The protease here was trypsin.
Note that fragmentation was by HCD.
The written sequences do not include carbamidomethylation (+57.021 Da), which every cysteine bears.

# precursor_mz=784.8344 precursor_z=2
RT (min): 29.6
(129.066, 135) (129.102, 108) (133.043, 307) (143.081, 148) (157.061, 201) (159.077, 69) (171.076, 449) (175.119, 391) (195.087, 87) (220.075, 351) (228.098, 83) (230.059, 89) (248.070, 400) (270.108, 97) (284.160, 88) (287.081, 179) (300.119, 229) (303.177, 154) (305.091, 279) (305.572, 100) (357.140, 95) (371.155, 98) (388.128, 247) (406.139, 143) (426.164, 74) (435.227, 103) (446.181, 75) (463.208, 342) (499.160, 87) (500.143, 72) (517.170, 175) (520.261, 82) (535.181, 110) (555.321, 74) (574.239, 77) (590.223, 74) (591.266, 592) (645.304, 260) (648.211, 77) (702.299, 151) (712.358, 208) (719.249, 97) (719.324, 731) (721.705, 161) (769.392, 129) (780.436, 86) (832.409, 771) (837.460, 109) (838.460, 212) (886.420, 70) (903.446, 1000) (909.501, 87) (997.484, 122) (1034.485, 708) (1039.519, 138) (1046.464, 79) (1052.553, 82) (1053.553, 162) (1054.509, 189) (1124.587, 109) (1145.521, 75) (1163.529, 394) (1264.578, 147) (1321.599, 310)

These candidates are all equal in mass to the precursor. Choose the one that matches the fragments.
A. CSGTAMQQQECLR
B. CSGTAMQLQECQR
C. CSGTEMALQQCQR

The answer is C, CSGTEMALQQCQR.

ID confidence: very high
Peak assignments:
ion	m/z
a1	133.043
int. GT	159.077
y1	175.119
a2	220.075
b2-H2O	230.059
b2	248.070
b3-H2O	287.081
y2	303.177
b3	305.091
b4-H2O	388.128
b4	406.139
y3-NH3	446.181
y3	463.208
b5-H2O	517.170
b5	535.181
y4-NH3	574.239
y4	591.266
b6-H2O	648.211
y5-NH3	702.299
b7-H2O	719.249
y5	719.324
y6	832.409
y7-NH3	886.420
y7	903.446
y8	1034.485
y9-H2O	1145.521
y9	1163.529
y10	1264.578
y11	1321.599